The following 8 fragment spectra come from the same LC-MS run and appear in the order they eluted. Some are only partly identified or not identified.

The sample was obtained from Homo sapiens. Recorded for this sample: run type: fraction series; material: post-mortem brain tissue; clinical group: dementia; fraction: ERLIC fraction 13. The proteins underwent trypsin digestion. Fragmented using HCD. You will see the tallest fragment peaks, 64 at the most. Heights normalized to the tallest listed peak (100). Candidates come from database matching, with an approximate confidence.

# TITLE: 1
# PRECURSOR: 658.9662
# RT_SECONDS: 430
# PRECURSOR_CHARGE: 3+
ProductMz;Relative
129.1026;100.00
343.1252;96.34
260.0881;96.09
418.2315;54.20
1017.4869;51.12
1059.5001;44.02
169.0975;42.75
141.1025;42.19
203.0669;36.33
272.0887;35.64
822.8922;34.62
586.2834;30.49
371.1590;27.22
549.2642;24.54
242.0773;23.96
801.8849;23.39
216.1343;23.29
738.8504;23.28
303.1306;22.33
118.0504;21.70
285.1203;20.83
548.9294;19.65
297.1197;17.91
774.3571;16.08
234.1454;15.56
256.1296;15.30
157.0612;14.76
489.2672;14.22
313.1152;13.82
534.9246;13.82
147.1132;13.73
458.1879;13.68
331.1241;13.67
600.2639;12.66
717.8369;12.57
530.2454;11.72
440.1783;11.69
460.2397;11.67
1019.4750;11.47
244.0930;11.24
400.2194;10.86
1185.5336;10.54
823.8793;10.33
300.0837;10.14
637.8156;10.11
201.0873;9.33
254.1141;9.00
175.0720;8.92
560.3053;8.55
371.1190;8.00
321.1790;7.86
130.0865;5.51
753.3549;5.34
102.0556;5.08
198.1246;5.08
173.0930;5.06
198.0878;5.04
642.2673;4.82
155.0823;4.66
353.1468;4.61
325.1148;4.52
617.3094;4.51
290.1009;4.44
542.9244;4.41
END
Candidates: {"SDGAPASDSK[+42.0106]PGSSEAAPSSK": "probable", "[+42.0106]-SDGAPASDSKPGSSEAAPSSK": "outside chance"}
Order taken from the database: S1-D2, S7-D8, S9-K10, P11-S13, S14-E15
Ions assigned under the best match:
m/z 129.1026: y1-H2O
m/z 260.0881: b3
m/z 418.2315: y4
m/z 1017.4869: y11
m/z 203.0669: b2
m/z 272.0887: int. SDS-H2O
m/z 822.8922: y17++
m/z 371.1590: int. PASD
m/z 242.0773: b3-H2O
m/z 216.1343: y2-H2O
m/z 738.8504: y15++
m/z 303.1306: a4
m/z 774.3571: y16++
m/z 234.1454: y2
m/z 256.1296: int. PAS
m/z 489.2672: y5
m/z 313.1152: b4-H2O
m/z 147.1132: y1
m/z 458.1879: int. PASDS
m/z 331.1241: b4
m/z 600.2639: b13++
m/z 244.0930: int. DGA
m/z 400.2194: y4-H2O
m/z 637.8156: y13++
m/z 175.0720: a2
m/z 560.3053: y6
m/z 321.1790: y3
m/z 130.0865: y1-NH3
m/z 102.0556: Imm-E
m/z 290.1009: int. SDS

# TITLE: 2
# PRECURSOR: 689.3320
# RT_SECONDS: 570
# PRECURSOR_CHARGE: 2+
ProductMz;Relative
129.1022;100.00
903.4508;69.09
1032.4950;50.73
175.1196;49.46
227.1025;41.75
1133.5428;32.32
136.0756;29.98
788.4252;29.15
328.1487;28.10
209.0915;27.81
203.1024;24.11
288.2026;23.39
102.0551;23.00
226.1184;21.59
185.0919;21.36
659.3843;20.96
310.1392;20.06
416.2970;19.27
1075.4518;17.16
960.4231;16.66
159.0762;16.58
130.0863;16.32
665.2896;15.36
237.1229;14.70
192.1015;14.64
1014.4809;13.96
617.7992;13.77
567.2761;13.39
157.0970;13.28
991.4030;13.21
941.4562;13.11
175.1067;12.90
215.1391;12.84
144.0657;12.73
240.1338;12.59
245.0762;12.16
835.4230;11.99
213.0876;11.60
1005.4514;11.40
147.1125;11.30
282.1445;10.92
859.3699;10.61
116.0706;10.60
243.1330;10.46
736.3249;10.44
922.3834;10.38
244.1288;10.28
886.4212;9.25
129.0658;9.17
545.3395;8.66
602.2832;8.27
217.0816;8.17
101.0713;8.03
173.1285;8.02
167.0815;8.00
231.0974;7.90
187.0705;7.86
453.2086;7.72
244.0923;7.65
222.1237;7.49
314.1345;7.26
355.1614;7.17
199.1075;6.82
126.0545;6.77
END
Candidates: {"[+42.0106]-TTTEDENEKLR": "probable"}
Order taken from the database: none
Ions assigned:
m/z 903.4508: y7
m/z 1032.4950: y8
m/z 175.1196: y1
m/z 227.1025: b2-H2O
m/z 1133.5428: y9
m/z 788.4252: y6
m/z 328.1487: b3-H2O
m/z 288.2026: y2
m/z 102.0551: Imm-E
m/z 659.3843: y5
m/z 416.2970: y3
m/z 1014.4809: y8-H2O
m/z 617.7992: y10++
m/z 567.2761: y9++
m/z 144.0657: b1
m/z 116.0706: a1
m/z 886.4212: y7-NH3
m/z 545.3395: y4

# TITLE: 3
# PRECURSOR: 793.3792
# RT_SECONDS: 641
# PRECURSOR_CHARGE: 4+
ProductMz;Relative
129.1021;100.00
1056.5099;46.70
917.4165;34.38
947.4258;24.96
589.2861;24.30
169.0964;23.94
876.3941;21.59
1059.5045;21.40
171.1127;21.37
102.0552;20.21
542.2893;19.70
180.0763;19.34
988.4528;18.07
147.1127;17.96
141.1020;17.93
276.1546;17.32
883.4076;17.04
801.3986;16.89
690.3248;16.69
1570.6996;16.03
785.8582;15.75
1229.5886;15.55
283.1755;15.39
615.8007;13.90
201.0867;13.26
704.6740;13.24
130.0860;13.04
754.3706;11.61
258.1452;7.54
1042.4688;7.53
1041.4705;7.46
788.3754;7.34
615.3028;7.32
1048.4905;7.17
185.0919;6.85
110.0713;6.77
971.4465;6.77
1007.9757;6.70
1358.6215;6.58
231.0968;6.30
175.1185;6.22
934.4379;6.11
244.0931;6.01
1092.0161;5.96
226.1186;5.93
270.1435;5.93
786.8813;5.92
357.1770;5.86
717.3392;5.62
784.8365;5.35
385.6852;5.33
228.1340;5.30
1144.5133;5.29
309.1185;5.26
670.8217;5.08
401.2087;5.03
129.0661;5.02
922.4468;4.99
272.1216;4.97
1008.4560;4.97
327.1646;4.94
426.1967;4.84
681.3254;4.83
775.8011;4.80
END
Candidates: {"[+42.0106]-KGEGTTTAEAAPATGSKPDEPGKAGETPSEEK": "secure"}
Order taken from the database: G4-T7, A13-K17, P18-D19, P21-G22, G25-E26, P28-E30
Ions assigned:
m/z 129.1021: y1-H2O
m/z 1056.5099: y21++
m/z 917.4165: b9
m/z 947.4258: y9
m/z 589.2861: y5
m/z 169.0964: int. AP
m/z 876.3941: y8
m/z 1059.5045: b11
m/z 171.1127: b1
m/z 102.0552: Imm-E
m/z 542.2893: int. PATGSK
m/z 988.4528: b10
m/z 147.1127: y1
m/z 141.1020: int. AP-CO
m/z 276.1546: y2
m/z 690.3248: y6
m/z 1570.6996: y15
m/z 785.8582: y15++
m/z 1229.5886: y12
m/z 283.1755: int. PGK
m/z 201.0867: int. AE
m/z 704.6740: y21+++
m/z 130.0860: y1-NH3
m/z 258.1452: y2-H2O
m/z 1042.4688: b11-NH3
m/z 1041.4705: b11-H2O
m/z 788.3754: b8
m/z 615.3028: y12++
m/z 1048.4905: b22++
m/z 185.0919: int. PS
m/z 971.4465: b20++
m/z 1007.9757: y20++
m/z 1358.6215: y13
m/z 231.0968: int. ET
m/z 244.0931: int. GEG
m/z 1092.0161: y22++
m/z 270.1435: int. PAT
m/z 357.1770: b3
m/z 717.3392: b7
m/z 385.6852: b8-H2O++
m/z 228.1340: b2
m/z 670.8217: y13-H2O++
m/z 129.0661: int. AG
m/z 272.1216: int. AEA
m/z 327.1646: int. PATG

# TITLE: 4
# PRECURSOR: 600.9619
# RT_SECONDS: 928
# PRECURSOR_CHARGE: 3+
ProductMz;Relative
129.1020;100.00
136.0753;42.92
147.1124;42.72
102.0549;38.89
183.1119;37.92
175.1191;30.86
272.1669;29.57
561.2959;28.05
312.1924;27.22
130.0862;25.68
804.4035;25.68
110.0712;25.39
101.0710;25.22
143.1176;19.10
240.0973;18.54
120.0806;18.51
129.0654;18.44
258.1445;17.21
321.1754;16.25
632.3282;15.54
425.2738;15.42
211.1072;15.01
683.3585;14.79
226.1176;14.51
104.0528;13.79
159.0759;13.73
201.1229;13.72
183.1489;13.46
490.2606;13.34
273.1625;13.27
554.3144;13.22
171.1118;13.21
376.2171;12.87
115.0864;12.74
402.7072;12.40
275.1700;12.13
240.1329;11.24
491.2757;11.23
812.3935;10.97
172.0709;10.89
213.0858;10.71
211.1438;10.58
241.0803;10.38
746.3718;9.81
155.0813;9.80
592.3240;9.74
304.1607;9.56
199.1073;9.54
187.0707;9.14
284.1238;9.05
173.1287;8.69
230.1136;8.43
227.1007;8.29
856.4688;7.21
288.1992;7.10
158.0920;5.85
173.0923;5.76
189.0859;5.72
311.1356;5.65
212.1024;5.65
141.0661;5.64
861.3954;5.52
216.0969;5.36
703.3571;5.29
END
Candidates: {"TPIIEEEQN[+0.9840]NAANTQK": "uncertain", "TPIIEEEQNNAANTQK isolated at M+1": "outside chance", "TPIIEEEQ[+0.9840]NNAANTQK": "outside chance", "TPIIEEEQNN[+0.9840]AANTQK": "outside chance"}
Ions assigned under the best match:
m/z 129.1020: y1-H2O
m/z 147.1124: y1
m/z 102.0549: Imm-E
m/z 561.2959: y5
m/z 312.1924: b3
m/z 130.0862: y1-NH3
m/z 101.0710: Imm-Q
m/z 258.1445: y2-NH3
m/z 632.3282: y6
m/z 425.2738: b4
m/z 683.3585: b6
m/z 490.2606: y4
m/z 554.3144: b5
m/z 171.1118: a2
m/z 376.2171: y3
m/z 275.1700: y2
m/z 812.3935: b7
m/z 746.3718: y7
m/z 199.1073: b2
m/z 861.3954: y8

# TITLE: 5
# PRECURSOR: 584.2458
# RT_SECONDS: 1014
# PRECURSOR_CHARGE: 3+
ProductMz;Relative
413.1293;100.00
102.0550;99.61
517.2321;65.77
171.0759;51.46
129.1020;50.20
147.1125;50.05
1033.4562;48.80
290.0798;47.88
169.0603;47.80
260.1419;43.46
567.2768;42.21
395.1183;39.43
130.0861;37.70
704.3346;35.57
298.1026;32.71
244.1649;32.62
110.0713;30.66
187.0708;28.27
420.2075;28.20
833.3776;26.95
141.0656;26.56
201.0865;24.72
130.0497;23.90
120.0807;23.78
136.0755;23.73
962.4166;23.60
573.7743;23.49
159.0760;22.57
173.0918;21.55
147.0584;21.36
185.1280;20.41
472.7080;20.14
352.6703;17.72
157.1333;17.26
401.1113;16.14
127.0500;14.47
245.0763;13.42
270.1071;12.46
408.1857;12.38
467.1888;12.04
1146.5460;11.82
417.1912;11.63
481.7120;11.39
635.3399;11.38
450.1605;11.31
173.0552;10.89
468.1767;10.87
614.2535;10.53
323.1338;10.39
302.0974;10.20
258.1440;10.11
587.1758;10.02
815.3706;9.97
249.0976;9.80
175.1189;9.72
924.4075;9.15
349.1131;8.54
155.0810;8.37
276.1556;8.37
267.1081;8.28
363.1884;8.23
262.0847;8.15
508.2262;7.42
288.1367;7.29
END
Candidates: {"[+43.0058]-EGEDMIAEEHFGSEK": "secure"}
Order taken from the database: G2-M5
Ions assigned:
m/z 102.0550: Imm-E
m/z 517.2321: y9++
m/z 129.1020: y1-H2O
m/z 147.1125: y1
m/z 1033.4562: y9
m/z 567.2768: y5
m/z 130.0861: y1-NH3
m/z 704.3346: y6
m/z 110.0713: Imm-H
m/z 420.2075: y4
m/z 833.3776: y7
m/z 120.0807: Imm-F
m/z 962.4166: y8
m/z 573.7743: y10++
m/z 173.0918: y3-H2O++
m/z 472.7080: y8-H2O++
m/z 352.6703: y6++
m/z 408.1857: y7-H2O++
m/z 467.1888: int. AEEH
m/z 1146.5460: y10
m/z 417.1912: y7++
m/z 481.7120: y8++
m/z 173.0552: b1
m/z 302.0974: int. GED
m/z 258.1440: y2-H2O
m/z 587.1758: b5-H2O
m/z 815.3706: y7-H2O
m/z 276.1556: y2
m/z 363.1884: y3
m/z 508.2262: y9-H2O++

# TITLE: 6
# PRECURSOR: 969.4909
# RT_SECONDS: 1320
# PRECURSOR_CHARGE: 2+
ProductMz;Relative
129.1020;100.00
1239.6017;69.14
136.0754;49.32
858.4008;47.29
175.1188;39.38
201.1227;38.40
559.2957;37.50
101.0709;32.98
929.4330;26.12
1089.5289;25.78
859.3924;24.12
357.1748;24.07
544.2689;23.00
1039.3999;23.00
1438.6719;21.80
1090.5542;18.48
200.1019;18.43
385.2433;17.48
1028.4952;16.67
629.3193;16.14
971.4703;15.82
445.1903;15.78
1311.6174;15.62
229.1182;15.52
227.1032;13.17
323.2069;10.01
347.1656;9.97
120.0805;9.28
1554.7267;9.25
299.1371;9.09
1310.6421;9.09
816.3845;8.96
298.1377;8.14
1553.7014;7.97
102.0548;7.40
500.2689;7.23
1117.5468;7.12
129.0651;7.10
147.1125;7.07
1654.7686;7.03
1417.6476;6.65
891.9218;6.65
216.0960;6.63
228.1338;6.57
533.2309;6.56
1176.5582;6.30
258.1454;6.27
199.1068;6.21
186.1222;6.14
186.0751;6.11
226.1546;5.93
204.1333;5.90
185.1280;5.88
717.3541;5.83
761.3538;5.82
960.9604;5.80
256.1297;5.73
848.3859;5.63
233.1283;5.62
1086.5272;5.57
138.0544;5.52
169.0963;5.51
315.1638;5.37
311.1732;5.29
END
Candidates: {"[+42.0106]-IKTDGAAPNVAPSDVGGGGGR": "secure"}
Order taken from the database: I1-K2, G5-A6, P8-N9, S13-D14, V15-G20
Ions assigned:
m/z 1239.6017: y14
m/z 858.4008: y10
m/z 175.1188: y1
m/z 559.2957: y7
m/z 929.4330: y11
m/z 200.1019: int. GAA
m/z 385.2433: b3
m/z 1028.4952: y12
m/z 1310.6421: y15
m/z 1553.7014: y18
m/z 500.2689: b4
m/z 1654.7686: y19
m/z 761.3538: y9
m/z 960.9604: precursor-NH3++
m/z 256.1297: int. APS

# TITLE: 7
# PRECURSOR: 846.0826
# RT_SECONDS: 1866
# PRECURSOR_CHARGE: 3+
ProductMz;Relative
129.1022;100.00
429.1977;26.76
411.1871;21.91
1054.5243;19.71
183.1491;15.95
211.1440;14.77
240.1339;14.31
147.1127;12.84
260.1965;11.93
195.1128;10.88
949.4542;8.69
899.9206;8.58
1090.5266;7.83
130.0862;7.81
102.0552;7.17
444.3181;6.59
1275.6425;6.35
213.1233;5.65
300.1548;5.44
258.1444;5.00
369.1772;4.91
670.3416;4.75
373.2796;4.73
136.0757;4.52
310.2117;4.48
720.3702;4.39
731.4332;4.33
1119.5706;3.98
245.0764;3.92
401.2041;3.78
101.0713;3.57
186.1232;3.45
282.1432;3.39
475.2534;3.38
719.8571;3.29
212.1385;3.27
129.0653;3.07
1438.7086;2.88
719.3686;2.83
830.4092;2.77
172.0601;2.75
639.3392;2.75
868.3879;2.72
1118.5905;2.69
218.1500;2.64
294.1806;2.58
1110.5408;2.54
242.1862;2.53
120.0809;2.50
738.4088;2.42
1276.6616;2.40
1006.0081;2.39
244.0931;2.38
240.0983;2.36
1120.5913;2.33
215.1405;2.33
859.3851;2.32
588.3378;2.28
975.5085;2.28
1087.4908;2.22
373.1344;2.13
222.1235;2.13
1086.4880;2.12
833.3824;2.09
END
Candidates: {"[+42.0106]-EKEPIVGSTDYGKDEDSAEALLK": "secure"}
Order taken from the database: P4-I5, G7-D10, G12-K13, E15-D16, S17-E19
Ions assigned:
m/z 129.1022: y1-H2O
m/z 429.1977: b3
m/z 411.1871: b3-H2O
m/z 1054.5243: y20++
m/z 183.1491: int. PI-CO
m/z 211.1440: int. PI
m/z 240.1339: int. KE-H2O
m/z 147.1127: y1
m/z 260.1965: y2
m/z 949.4542: y18++
m/z 899.9206: y17++
m/z 1090.5266: y10
m/z 130.0862: y1-NH3
m/z 102.0552: Imm-E
m/z 444.3181: y4
m/z 1275.6425: y12
m/z 300.1548: b2
m/z 258.1444: int. KE
m/z 373.2796: y3
m/z 136.0757: Imm-Y
m/z 310.2117: int. PIV
m/z 731.4332: y7
m/z 245.0764: int. DE
m/z 401.2041: a3
m/z 186.1232: int. GK
m/z 282.1432: b2-H2O
m/z 719.8571: y13++
m/z 1438.7086: y13
m/z 172.0601: b1
m/z 639.3392: b5
m/z 1110.5408: y21-NH3++
m/z 242.1862: y2-H2O
m/z 738.4088: b6
m/z 975.5085: y9
Likely interfering peptide: VKDQEEELDEQAGTIQMLEQAK [z=3] - y2 218.1500, y4 475.2534, y5 588.3378, b9 1086.4880, y10 1118.5905

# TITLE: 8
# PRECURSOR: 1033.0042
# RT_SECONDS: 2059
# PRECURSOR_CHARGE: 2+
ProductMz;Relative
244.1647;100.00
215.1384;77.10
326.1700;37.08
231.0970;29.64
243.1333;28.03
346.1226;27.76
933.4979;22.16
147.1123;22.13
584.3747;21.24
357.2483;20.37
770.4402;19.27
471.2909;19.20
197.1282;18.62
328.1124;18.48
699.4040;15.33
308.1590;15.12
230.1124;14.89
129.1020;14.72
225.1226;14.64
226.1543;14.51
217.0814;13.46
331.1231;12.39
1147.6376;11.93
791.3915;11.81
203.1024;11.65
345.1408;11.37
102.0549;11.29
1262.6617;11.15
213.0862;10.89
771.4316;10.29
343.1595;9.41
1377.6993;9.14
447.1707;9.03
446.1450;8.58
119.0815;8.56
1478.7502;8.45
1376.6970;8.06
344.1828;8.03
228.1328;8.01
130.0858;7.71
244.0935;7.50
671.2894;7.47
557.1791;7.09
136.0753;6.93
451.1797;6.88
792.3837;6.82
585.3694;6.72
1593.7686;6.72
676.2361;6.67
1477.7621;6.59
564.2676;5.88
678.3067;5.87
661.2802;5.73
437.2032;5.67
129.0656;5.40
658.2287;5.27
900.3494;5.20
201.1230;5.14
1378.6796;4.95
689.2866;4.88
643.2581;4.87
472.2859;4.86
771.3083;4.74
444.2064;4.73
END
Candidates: {"EITQ[+0.9840]DTNDITYADLNLPK": "favoured", "EITQDTN[+0.9840]DITYADLNLPK": "outside chance"}
Ions assigned under the best match:
m/z 244.1647: y2
m/z 215.1384: a2
m/z 326.1700: b3-H2O
m/z 231.0970: int. TQ[+0.9840]
m/z 243.1333: b2
m/z 346.1226: int. TQ[+0.9840]D
m/z 933.4979: y8
m/z 147.1123: y1
m/z 584.3747: y5
m/z 357.2483: y3
m/z 770.4402: y7
m/z 471.2909: y4
m/z 328.1124: int. TQ[+0.9840]D-H2O
m/z 699.4040: y6
m/z 129.1020: y1-H2O
m/z 225.1226: b2-H2O
m/z 226.1543: y2-H2O
m/z 217.0814: int. DT
m/z 331.1231: int. DTN
m/z 1147.6376: y10
m/z 203.1024: int. TQ[+0.9840]-CO
m/z 102.0549: a1
m/z 1262.6617: y11
m/z 213.0862: int. TQ[+0.9840]-H2O
m/z 343.1595: int. NDI
m/z 1377.6993: y12 iso1
m/z 447.1707: int. TQ[+0.9840]DT
m/z 1376.6970: y12
m/z 344.1828: b3
m/z 228.1328: int. LN
m/z 130.0858: y1-NH3
m/z 671.2894: b6-H2O
m/z 136.0753: Imm-Y
m/z 451.1797: int. TYAD
m/z 1477.7621: y13
m/z 900.3494: b8-H2O
m/z 689.2866: b6
m/z 444.2064: int. TNDI